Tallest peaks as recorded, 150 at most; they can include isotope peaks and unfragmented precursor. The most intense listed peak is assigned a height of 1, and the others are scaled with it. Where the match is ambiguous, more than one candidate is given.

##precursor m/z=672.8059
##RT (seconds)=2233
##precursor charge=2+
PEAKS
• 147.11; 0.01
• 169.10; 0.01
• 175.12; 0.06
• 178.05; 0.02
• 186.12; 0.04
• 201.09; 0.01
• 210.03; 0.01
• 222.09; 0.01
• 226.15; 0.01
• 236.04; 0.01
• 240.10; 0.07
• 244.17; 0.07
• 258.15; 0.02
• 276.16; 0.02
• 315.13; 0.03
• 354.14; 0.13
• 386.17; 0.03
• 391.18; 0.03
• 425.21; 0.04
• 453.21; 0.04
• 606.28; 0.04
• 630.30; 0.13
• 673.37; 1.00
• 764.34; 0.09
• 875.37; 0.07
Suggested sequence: [Gln->pyro-Glu]-QQNVQSASQDEK (prob. 0.99)
Mods: cyclisation to pyroglutamate on the N-terminus; Monoisotopic mass: 1343.5953 Da; Precursor error: +1.4 ppm; Share of listed intensity explained: 29%; Bond coverage: 8 of 11; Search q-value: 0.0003; Organism: Homo sapiens; Order taken from the database: Q1-Q2, S6-A7, S8-Q9
Ion assignments:
354.14 b3
764.34 y7
875.37 y8-NH3
240.10 b2
425.21 a4
453.21 b4
606.28 y5
391.18 y3
258.15 y2-H2O
276.16 y2
222.09 b2-H2O
147.11 y1

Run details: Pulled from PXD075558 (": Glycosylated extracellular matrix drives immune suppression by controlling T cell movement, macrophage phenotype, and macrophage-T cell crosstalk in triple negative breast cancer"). The sample analysed here came from Homo sapiens. Digested with trypsin. Instrument used: Q Exactive.